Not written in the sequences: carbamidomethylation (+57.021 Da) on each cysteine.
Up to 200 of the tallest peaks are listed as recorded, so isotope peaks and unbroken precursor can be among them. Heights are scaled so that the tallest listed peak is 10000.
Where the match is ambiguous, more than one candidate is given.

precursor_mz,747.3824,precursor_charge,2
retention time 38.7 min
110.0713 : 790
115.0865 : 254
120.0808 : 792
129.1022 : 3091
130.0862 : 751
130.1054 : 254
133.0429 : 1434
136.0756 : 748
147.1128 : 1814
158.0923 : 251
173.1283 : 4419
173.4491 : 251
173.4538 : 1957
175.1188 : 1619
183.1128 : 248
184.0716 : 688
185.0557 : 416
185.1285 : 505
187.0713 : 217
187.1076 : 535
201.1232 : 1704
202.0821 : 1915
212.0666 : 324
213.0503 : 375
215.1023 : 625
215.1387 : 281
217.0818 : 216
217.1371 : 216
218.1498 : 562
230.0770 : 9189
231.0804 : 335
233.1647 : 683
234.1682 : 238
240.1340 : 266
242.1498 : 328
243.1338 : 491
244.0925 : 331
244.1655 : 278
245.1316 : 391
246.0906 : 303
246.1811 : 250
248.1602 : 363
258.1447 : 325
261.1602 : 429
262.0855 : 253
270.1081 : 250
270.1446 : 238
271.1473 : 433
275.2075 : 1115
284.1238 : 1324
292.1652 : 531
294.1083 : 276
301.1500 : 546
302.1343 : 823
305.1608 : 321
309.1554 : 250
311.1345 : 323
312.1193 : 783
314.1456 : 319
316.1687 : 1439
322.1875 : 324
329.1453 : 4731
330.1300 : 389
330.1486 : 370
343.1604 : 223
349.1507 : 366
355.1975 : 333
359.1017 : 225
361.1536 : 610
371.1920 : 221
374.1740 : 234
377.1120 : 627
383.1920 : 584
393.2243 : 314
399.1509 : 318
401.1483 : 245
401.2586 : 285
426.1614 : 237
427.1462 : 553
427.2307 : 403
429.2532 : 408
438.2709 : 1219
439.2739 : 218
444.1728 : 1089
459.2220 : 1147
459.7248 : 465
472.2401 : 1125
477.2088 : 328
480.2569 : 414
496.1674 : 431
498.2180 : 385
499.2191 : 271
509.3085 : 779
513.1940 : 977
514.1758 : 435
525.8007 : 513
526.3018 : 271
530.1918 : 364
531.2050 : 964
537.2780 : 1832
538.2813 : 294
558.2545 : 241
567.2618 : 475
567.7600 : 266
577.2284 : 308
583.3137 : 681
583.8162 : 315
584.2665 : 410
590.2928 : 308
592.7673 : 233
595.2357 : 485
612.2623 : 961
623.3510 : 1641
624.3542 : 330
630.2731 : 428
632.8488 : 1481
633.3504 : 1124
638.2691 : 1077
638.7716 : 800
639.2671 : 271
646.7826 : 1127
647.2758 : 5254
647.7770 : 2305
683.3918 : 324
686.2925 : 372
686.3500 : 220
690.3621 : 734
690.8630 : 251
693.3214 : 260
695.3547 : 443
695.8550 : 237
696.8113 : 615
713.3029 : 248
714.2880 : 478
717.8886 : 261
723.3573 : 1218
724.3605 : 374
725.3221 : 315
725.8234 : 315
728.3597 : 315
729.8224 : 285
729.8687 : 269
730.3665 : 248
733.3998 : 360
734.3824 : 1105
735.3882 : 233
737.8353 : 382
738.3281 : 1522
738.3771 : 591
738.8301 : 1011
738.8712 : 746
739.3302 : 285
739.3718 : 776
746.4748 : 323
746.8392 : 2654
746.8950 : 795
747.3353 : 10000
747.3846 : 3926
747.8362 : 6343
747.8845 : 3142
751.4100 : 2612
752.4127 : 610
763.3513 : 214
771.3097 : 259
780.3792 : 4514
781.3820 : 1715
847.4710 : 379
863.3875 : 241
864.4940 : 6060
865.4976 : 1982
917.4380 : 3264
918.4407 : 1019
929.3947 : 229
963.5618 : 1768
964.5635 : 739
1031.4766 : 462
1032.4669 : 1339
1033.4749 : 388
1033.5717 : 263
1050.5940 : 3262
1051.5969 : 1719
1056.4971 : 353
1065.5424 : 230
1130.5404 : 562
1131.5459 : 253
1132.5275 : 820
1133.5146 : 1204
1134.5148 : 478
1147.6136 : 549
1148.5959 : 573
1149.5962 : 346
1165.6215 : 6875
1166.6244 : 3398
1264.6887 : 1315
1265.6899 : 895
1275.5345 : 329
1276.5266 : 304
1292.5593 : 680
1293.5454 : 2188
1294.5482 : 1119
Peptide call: NDVDSVIQNAYKK
P(correct): 0.99
PTMs: none | Elemental formula: C64H104N18O23 | Intensity explained: 47% | Bonds covered: 12 of 12 | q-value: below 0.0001 | Protein match: Deoxyribonuclease (SMUL_0865, A0AA86E1U4) | Location: 16-28 | Observed mass: 1492.750 Da
Fragment assignments: b2 at 230.0770, y10 at 1165.6215, y7 at 864.4940, b3 at 329.1453, precursor++ at 747.3846, y10 isotope at 1166.6244, y9 at 1050.5940, precursor++ isotope at 747.8845, y1-H2O at 129.1022, y6 at 751.4100, y7 isotope at 865.4976, a2 at 202.0821, y1 at 147.1128, y8 at 963.5618, y9 isotope at 1051.5969, y5 at 623.3510, y11++ at 632.8488, internal VDS-H2O at 284.1238, y11 at 1264.6887, y3 at 438.2709, y11++ isotope at 633.3504, y2 at 275.2075, y6-NH3 at 734.3824, b4 at 444.1728, b5-H2O at 513.1940, b5 at 531.2050, b6-H2O at 612.2623, y11 isotope at 1265.6899, internal VDS at 302.1343, b3-NH3 at 312.1193, y4 at 509.3085, precursor-NH3++ isotope at 739.3718, y1-NH3 at 130.0862, immonium Y at 136.0756, precursor-NH3++ at 738.8712, y8 isotope at 964.5635, y12++ at 690.3621, y10++ at 583.3137, internal DV at 215.1023, y6 isotope at 752.4127, precursor-H2O++ at 738.3771, y10-NH3 at 1148.5959, b4-NH3 at 427.1462, y10-H2O at 1147.6136, a3 at 301.1500, internal SV at 187.1076, internal YK at 292.1652, y9++ at 525.8007, b5-NH3 at 514.1758, b6 at 630.2731, internal IQNA at 427.2307, internal DVD at 330.1300, y7-NH3 at 847.4710, b2-NH3 at 213.0503, b3 isotope at 330.1486, internal NAY at 349.1507, b10 at 1056.4971, y10-NH3 isotope at 1149.5962, b2 isotope at 231.0804, y5 isotope at 624.3542, internal IQ at 242.1498, internal QNAY at 477.2088, b2-H2O at 212.0666, b3-H2O at 311.1345, internal QNA at 314.1456, y10++ isotope at 583.8162, y9++ isotope at 526.3018, y9-NH3 at 1033.5717, y1-H2O isotope at 130.1054, y12++ isotope at 690.8630, b4-H2O at 426.1614, y6-NH3 isotope at 735.3882, y3 isotope at 439.2739

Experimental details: The study covers Sulfurospirillum multivorans and Sulfurospirillum cavolei NBRC 109482. Sample details: material: cells; extract: crude extract, short SDS gel cleanup. Peptides were generated by digestion with trypsin. The measurements used Orbitrap Fusion as the mass spectrometer and HCD for fragmentation.